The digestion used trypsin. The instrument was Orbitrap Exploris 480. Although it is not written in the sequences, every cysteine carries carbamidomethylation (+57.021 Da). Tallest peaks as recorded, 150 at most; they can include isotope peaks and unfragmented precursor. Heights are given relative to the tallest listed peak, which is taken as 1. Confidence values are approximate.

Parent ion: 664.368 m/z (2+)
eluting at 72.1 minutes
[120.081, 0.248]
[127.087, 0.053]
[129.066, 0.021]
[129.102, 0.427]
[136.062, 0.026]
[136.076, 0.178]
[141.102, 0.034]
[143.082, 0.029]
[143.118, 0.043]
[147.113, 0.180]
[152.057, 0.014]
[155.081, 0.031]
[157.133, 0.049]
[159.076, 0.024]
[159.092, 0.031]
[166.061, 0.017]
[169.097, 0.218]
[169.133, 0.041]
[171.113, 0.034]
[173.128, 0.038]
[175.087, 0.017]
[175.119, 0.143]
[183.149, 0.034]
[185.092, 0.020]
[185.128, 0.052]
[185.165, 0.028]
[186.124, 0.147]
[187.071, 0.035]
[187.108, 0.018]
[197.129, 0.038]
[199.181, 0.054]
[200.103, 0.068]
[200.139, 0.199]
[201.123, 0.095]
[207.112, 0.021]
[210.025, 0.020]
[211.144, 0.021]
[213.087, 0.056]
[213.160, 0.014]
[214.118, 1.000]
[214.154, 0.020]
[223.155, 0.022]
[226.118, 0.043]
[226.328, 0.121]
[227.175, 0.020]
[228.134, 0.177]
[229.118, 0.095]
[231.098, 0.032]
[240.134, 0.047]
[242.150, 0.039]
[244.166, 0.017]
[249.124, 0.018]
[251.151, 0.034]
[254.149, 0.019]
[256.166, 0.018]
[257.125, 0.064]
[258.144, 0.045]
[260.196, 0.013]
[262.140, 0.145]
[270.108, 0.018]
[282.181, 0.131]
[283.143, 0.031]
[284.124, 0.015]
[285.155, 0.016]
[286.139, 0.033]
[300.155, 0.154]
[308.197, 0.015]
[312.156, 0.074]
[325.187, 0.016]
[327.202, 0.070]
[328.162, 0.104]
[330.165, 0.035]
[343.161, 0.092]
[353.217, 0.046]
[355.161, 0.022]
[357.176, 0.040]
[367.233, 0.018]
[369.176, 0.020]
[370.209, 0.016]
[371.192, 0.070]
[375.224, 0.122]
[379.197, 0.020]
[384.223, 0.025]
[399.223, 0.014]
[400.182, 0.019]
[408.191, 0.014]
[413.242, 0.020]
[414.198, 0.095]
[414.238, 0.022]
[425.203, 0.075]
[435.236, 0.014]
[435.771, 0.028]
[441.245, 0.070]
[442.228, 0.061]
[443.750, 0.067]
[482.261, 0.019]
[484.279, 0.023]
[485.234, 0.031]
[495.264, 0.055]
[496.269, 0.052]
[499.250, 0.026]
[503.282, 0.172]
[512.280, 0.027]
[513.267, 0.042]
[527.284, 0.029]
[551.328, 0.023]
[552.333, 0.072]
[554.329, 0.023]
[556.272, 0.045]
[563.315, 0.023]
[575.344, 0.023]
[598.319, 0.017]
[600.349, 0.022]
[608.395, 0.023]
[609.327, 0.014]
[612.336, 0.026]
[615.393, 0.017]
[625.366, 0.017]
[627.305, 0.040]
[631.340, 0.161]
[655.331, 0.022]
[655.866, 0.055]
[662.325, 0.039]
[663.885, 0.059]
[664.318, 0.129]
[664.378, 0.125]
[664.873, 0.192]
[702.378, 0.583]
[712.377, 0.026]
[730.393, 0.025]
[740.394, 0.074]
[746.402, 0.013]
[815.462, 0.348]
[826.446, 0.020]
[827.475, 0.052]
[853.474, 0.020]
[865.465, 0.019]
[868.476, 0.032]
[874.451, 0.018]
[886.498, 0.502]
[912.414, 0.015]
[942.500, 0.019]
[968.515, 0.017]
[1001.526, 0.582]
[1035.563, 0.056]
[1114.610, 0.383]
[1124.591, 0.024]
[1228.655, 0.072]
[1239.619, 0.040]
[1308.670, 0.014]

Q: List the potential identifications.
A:
* VNLDALAQQLDK | 99%

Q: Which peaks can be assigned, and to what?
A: y1-H2O (129.102), y1 (147.113), internal AL-CO (157.133), internal DA-CO (159.076), internal AL (185.128), a2 (186.124), internal DA (187.071), internal AQ (200.103), internal NL-CO (200.139), internal LD-CO (201.123), b2 (214.118), internal QL-CO (214.154), internal NL (228.134), internal LD (229.118), internal QL (242.150), internal ALA (256.166), internal QQ (257.125), y2 (262.140), internal LDA (300.155), b3 (327.202), internal AQQ (328.162), internal NLD (343.161), internal QLD (357.176), internal QQL (370.209), internal DALA (371.192), y3 (375.224), internal ALAQ (384.223), internal LDAL (413.242), internal NLDA (414.198), b4-NH3 (425.203), y8-NH3²⁺ (435.236), internal LAQQ (441.245), b4 (442.228), y8²⁺ (443.750), internal QQLD (485.234), y4 (503.282), b5 (513.267), b6-NH3 (609.327), y5 (631.340), y6 (702.378), y7 (815.462), y8 (886.498), y9 (1001.526), y10 (1114.610), y11 (1228.655)

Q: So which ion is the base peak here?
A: What appears at m/z 214.118 is b2, namely the first 2 residues (VN), charge 1+.

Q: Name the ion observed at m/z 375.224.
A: The ion observed at m/z 375.224 is y3. It represents the last 3 residues (LDK), charge 1+.

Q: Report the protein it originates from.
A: sn-1-specific diacylglycerol lipase ABHD11 (Abhd11, A0A8I6AS56), residues 261 to 272 (shared; other genes: 1).